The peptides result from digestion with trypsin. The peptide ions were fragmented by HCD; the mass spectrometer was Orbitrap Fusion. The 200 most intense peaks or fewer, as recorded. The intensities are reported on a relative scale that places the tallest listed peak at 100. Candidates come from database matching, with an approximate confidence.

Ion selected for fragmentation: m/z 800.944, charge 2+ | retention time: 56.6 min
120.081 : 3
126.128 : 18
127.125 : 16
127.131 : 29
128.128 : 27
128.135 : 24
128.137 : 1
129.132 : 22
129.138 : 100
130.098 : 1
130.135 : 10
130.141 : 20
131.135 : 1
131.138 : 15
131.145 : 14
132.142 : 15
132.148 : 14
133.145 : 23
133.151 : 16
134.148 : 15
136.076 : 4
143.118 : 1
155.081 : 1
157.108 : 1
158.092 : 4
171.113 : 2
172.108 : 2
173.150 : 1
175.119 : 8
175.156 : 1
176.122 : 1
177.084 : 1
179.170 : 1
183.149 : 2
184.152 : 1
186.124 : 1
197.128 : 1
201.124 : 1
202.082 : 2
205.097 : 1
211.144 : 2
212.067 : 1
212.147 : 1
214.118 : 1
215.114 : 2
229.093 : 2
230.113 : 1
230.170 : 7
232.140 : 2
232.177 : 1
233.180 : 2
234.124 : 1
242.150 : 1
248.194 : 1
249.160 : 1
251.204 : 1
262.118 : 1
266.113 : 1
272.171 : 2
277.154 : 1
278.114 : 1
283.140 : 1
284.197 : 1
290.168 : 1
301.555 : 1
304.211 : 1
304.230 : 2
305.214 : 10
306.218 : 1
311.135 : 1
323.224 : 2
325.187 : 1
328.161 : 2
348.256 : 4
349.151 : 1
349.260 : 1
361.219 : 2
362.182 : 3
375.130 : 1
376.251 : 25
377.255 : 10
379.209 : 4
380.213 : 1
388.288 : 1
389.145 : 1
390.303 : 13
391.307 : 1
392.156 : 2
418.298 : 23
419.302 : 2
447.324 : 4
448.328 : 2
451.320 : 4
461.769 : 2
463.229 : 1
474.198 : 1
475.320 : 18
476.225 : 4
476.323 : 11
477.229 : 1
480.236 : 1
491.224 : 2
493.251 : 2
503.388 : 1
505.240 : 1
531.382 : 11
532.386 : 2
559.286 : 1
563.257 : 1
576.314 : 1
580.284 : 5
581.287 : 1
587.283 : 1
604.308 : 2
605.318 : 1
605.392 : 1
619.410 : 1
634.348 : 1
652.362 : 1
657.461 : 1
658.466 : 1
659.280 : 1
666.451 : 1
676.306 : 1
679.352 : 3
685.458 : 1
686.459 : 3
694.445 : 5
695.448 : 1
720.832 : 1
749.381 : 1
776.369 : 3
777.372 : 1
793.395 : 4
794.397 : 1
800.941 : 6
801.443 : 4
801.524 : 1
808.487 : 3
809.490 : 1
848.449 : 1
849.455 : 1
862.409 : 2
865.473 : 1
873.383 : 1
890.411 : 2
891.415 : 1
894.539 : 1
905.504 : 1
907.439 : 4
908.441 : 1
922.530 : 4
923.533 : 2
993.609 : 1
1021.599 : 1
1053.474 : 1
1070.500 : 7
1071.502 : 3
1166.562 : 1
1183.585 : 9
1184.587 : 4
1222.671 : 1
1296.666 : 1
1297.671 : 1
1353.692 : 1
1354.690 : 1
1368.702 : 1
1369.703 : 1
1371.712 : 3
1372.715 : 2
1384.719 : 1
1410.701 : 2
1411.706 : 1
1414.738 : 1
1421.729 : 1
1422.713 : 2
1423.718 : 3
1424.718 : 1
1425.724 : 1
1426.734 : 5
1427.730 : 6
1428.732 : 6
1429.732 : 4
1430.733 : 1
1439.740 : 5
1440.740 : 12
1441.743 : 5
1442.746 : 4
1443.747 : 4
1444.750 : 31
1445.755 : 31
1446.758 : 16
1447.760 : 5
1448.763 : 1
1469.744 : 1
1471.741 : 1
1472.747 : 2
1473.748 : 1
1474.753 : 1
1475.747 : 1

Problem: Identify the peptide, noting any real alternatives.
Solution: (tmtpro)-LLYNNVSNFGR
How sure: 0.99

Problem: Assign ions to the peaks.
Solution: immonium F 120.081, tag reporter 126.128, tag reporter 127.125, tag reporter 127.131, tag reporter 128.128, tag reporter 128.135, tag reporter 128.137, tag reporter 129.132, tag reporter 129.138, tag reporter 130.135, tag reporter 130.141, tag reporter 131.135, tag reporter 131.138, tag reporter 131.145, tag reporter 132.142, tag reporter 132.148, tag reporter 133.145, tag reporter 133.151, tag reporter 134.148, immonium Y 136.076, y1-H2O 157.108, y1-NH3 158.092, y1 175.119, y1 M+1 176.122, y2-NH3 215.114, y2 232.140, whole tag 305.214, whole tag M+1 306.218, internal-NNV 328.161, internal-SNF 349.151, y3-NH3 362.182, y3 379.209, y3 M+1 380.213, a1 390.303, a1 M+1 391.307, internal-YNN 392.156, b1 418.298, b1 M+1 419.302, y4-NH3 476.225, y4-NH3 M+1 477.229, internal-YNNV 491.224, y4 493.251, a2 503.388, internal-LYNN 505.240, b2 531.382, b2 M+1 532.386, y5-NH3 563.257, y5 580.284, y5 M+1 581.287, a3 666.451, y6 679.352, b3 694.445, b3 M+1 695.448, y7-NH3 776.369, y7-NH3 M+1 777.372, y7 793.395, y7 M+1 794.397, prec++ 800.941, prec++ M+1 801.443, b4 808.487, b4 M+1 809.490, y8-NH3 890.411, y8-NH3 M+1 891.415, a5 894.539, b5-NH3 905.504, y8 907.439, y8 M+1 908.441, b5 922.530, b5 M+1 923.533, a6 993.609, b6 1021.599, y9-NH3 1053.474, y9 1070.500, y9 M+1 1071.502, y10-NH3 1166.562, y10 1183.585, y10 M+1 1184.587, b8 1222.671

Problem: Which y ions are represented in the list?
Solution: y1, y2, y3, y4, y5, y6, y7, y8, y9 and y10.

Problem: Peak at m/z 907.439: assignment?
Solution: The ion y8 accounts for m/z 907.439: the last 8 residues (NNVSNFGR), charge 1+.

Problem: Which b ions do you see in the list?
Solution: b1, b2, b3, b4, b5, b6 and b8.